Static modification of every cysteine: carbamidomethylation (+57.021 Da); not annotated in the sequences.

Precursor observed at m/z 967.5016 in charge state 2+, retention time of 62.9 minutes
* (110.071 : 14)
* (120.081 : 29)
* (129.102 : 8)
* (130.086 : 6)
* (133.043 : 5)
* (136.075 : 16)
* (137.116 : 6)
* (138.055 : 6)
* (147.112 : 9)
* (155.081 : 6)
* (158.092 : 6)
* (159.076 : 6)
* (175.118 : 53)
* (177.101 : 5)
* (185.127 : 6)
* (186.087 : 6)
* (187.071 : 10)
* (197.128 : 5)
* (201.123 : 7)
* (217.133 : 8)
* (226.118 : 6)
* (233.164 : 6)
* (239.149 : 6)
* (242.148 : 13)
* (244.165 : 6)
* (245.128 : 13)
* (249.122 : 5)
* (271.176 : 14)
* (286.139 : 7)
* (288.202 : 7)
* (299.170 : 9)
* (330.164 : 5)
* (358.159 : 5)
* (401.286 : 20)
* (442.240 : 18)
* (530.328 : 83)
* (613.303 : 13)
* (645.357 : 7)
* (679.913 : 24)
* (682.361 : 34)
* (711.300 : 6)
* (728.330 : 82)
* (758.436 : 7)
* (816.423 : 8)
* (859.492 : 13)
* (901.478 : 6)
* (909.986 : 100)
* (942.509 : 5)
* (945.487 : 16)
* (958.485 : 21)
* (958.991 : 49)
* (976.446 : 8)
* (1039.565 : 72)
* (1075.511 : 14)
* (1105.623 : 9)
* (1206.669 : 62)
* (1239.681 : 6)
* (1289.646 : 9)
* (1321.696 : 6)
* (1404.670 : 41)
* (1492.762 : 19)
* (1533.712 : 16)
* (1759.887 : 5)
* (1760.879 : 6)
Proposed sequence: DAVRGNDTFVTLDEILR (confidence 99%)
Chemical formula: C83H136N24O29
Monoisotopic mass: 1932.9905 Da
Precursor mass error: -1.0 ppm
Intensity explained: 71%
Protein match: Double-strand break repair protein MRE11 (MRE11, P49959)
Location: 29-45
Observed mass: 1932.989 Da
Order not fixed by the main ion series: G5-N6
Fragment ions: 909.986 y16²⁺; 530.328 y4; 728.330 b7; 1206.669 y10; 175.118 y1; 958.991 prec-NH3²⁺; 1404.670 b13; 120.081 imm. F; 958.485 prec-H2O²⁺; 401.286 y3; 1492.762 y13; 442.240 b4; 1533.712 b14; 1075.511 b10; 271.176 y2-NH3; 859.492 y7; 613.303 b6; 187.071 b2; 1105.623 y9; 1289.646 b12; 816.423 y14-NH3²⁺; 976.446 b9; 288.202 y2; 645.357 y5; 201.123 int. VT; 286.139 b3; 758.436 y6; 1760.879 b16 isotope; 711.300 b7-NH3; 901.478 y16-NH3²⁺; 158.092 y1-NH3; 1321.696 y11; 159.076 a2; 330.164 int. TLD; 249.122 int. TF; 358.159 int. LDE; 1759.887 b16

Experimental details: Sample species: Homo sapiens. The sample: strain: HEK293; material: cells; extract: total proteome; method: SILAC labelling; fraction: 14. The peptides result from digestion with trypsin. Method used for fragmentation: HCD.